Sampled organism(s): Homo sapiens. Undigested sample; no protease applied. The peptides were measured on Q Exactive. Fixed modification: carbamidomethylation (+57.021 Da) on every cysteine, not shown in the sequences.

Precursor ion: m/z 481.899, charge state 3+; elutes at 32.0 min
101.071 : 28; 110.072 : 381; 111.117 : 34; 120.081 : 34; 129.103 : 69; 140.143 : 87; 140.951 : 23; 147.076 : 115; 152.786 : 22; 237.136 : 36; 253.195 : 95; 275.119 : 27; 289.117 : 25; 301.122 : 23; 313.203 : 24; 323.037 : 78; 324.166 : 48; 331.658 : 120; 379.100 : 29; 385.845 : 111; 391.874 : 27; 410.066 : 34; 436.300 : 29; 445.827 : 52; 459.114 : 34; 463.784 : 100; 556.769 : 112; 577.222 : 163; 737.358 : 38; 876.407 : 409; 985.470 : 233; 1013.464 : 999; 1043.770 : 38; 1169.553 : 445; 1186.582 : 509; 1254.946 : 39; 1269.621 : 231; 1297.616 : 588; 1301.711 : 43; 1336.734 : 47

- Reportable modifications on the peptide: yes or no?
  No reportable modification.

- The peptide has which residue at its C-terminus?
  Glycine, i.e. G.

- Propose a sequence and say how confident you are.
  1. MRECISVHVGQAG, high

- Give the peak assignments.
  b8 (1013.464), b11 (1297.616), b10 (1169.553), b7 (876.407), immonium H (110.072), a8 (985.470), a11 (1269.621), b4 (577.222), y2 (147.076), b9(2+) (556.769), int. SVH (324.166), y8-NH3 (737.358), int. VH (237.136), immonium Q (101.071), b4(2+) (289.117)

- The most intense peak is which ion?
  The peak at m/z 1013.464 is b8: the first 8 residues (MRECISVH), charge 1+.

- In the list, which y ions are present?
  y2.

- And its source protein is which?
  Tubulin alpha-8 chain (TUBA8, Q9NY65), residues 1 to 13 (other genes whose proteins hold it: 1).

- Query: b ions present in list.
  b4, b7, b8, b9, b10 and b11.